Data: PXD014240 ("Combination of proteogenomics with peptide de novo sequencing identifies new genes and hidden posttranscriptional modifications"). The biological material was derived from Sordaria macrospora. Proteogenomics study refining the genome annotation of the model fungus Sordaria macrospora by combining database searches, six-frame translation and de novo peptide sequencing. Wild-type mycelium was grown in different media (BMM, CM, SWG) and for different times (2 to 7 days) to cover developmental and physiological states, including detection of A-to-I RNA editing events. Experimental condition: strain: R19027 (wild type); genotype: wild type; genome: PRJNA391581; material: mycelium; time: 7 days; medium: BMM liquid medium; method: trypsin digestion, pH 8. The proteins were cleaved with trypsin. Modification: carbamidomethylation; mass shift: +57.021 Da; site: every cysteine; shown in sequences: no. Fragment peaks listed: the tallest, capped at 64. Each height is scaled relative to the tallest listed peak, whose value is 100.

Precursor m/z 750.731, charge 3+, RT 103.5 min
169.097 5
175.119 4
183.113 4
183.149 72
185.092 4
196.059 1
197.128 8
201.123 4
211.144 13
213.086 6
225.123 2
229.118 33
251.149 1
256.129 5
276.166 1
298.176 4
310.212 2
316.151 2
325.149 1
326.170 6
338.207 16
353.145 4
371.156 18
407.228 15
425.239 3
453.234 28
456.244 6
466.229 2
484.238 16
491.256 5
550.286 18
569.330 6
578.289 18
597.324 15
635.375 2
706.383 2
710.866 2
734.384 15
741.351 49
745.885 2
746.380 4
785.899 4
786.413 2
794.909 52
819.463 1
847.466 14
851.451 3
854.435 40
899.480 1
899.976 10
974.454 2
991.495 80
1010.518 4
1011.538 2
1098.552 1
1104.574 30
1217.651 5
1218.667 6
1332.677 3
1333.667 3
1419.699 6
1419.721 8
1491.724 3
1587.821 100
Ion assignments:
  175.119 y1 +R
  276.166 y2 +T
  491.256 y4 +SQ
  578.289 y5 +S
  741.351 y6 +Y
  854.435 y7 +L
  991.495 y8 +H
  1104.574 y9 +L
  1217.651 y10 +L
  1332.677 y11 +D
  1419.721 y12 +S
  745.885 y13(2+) +A
  1587.821 y14 +P
  899.480 y16(2+) +PI
  225.123 b2 +(-17.03)-QI
  338.207 b3 +L
  453.234 b4 +D
  550.286 b5 +P
  785.899 y14-NH3(2+)
  197.128 a2
  310.212 a3
  425.239 a4
  169.097 int. PA
  183.149 int. PI-CO
  185.092 int. DP-CO
  201.123 int. LD-CO
  211.144 int. PI
  213.086 int. DP
  229.118 int. LD
  251.149 int. LH
  256.129 int. PAS
  316.151 int. SDL
  326.170 int. LDP
  371.156 int. PASD
  484.238 int. PASDL
  597.324 int. PASDLL
Interpretation: (-17.03)-QILDPIPASDLLHLYSSQTR 99%
Modifications: cyclisation to pyroglutamate on the N-terminus | Formula: C101H160N26O32 | Monoisotopic mass: 2249.1692 Da | Cleavages seen: 17 of 19 | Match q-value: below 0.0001 | Protein's organism: Sordaria macrospora